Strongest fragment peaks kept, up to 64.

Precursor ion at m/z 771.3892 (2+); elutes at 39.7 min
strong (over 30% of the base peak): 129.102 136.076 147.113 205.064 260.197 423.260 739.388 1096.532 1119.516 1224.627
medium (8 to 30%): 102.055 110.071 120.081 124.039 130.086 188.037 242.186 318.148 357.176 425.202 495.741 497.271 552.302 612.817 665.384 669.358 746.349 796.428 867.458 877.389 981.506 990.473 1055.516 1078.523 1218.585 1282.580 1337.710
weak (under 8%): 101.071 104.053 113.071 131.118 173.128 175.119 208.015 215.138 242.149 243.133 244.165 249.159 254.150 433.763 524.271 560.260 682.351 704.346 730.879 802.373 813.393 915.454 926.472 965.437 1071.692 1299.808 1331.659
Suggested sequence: GM[Oxidation]LKDNAMLEYLK
Assignment confidence: 0.99
Other candidates: none
PTMs: oxidation on M2
Molecular formula: C67H112N16O21S2
Monoisotopic mass: 1540.7629 Da
Error: +0.6 ppm
Cleavages seen: 11 of 12
Protein: Ezrin (EZR, P15311)
Precursor neutral mass: 1540.764 Da
Residues whose order the peaks leave open: G1-M2
Matched peaks: imm E (102.055), imm M (104.053), y1-H2O (129.102), y1-NH3 (130.086), imm Y (136.076), y1 (147.113), b2 (205.064), int. LE-CO (215.138), y2-H2O (242.186), int. LE (243.133), b3-CH4SO (254.150), y2 (260.197), b3 (318.148), y3 (423.260), b9++ (495.741), b5-CH4SO (497.271), y4 (552.302), b10++ (560.260), y10++ (612.817), y5 (665.384), y11++ (669.358), b7-CH4SO (682.351), precursor-CH4SO++ (739.388), b7 (746.349), y6 (796.428), b8-CH4SO (813.393), y7 (867.458), b8 (877.389), b9-CH4SO (926.472), y8 (981.506), b9 (990.473), b10-CH4SO (1055.516), y9-H2O (1078.523), y9 (1096.532), b10 (1119.516), b11-CH4SO (1218.585), y10 (1224.627), b11 (1282.580), b12-CH4SO (1331.659), y11 (1337.710)

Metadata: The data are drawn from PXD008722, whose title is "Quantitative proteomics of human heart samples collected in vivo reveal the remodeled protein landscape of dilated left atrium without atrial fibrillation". The sample is from Homo sapiens. Experimental condition: material: right atrium biopsy; clinical group: mitral valve regurgitation; fraction: 7. Cleaved with trypsin. Data were collected with HCD fragmentation on Q Exactive.